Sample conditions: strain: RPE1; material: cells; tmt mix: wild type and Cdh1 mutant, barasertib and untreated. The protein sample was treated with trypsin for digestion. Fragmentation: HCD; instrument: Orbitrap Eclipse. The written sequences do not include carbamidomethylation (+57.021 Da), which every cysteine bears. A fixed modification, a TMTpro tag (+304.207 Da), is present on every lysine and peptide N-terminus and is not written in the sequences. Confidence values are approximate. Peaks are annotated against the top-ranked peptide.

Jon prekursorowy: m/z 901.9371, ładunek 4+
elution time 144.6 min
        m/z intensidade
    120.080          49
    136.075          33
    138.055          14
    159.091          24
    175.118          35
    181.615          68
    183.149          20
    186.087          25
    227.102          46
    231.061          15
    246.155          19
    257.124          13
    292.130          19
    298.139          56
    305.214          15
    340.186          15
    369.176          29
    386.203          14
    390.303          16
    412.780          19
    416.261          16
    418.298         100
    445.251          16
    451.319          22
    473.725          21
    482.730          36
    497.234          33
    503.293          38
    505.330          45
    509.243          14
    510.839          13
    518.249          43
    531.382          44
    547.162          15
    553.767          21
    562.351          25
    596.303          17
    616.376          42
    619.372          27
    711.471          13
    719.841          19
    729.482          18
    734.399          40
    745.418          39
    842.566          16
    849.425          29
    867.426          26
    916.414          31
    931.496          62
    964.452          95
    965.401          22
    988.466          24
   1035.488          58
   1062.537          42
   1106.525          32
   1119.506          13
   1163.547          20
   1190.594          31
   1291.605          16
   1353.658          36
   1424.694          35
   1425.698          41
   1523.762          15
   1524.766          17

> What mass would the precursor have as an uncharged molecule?
Multiplying (m/z − 1.00728) by 4 gives a neutral mass of 3603.719 Da.

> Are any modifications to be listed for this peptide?
No reportable modification.

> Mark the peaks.
175.118 y1+ +R
246.155 y2+ +A
416.261 y4+ +AV
503.293 y5+ +S
616.376 y6+ +L
745.418 y7+ +E
931.496 y8+ +W
1062.537 y9+ +M
1190.594 y10+ +Q
1353.658 y11+ +Y
1424.694 y12+ +A
1523.762 y13+ +V
418.298 b1+ +L
505.330 b2+ +S
562.351 b3+ +G
619.372 b4+ +G
734.399 b5+ +D
849.425 b6+ +D
964.452 b7+ +D
1035.488 b8+ +A
1106.525 b9+ +A
1163.547 b10+ +G
1291.605 b11+ +Q
390.303 a1+
186.087 int GQ
227.102 int PE
231.061 int DD
257.124 int AGQ
292.130 int YQ
298.139 int PEA
369.176 int PEAA
497.234 int PEAAQ
596.303 int PEAAQV
120.080 immonium F
136.075 immonium Y
159.091 immonium W
305.214 tag ion
1425.698 y12+ isotope
1524.766 y13+ isotope

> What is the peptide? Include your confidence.
LSGGDDDAAGQFFPEAAQVAYQMWELSAVAR, probability 0.99